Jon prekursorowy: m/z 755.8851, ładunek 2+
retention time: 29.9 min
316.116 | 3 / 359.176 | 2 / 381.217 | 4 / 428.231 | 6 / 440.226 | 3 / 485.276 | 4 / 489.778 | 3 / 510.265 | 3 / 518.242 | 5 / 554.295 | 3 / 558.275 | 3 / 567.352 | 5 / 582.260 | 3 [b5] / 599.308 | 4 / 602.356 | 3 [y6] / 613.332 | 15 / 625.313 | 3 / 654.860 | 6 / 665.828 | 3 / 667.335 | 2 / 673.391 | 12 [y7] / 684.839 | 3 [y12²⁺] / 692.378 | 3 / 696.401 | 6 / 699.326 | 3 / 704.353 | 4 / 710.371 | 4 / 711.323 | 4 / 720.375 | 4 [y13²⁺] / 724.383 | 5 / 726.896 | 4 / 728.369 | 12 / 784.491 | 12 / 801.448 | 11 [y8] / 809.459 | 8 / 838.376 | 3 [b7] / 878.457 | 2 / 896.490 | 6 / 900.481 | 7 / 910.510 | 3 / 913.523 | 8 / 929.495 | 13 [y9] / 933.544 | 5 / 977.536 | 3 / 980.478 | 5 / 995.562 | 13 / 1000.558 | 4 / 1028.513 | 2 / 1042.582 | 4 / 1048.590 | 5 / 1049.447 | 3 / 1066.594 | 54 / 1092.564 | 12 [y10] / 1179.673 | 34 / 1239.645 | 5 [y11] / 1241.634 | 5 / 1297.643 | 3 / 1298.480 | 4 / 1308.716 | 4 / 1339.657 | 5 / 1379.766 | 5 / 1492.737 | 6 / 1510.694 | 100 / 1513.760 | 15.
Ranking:
1) AAQ[Deamidated]FYQQAAEALAK - 90%
Mods: deamidation on Q3 | Explained intensity: 13% | Order taken from the database: A9-K14

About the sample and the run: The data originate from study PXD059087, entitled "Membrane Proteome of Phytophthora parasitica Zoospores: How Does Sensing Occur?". Sample organism: Phytophthora nicotianae. Sample conditions: material: zoospore flagella membrane fraction; time: zoospore stage; medium: V8 liquid medium, then 2% water agar for 7 days, zoospores released in water; extract: membrane-enriched (Mem-PER), SDS-PAGE gel band in-gel tryptic digest. Digest: trypsin. The instrument was timsTOF Pro.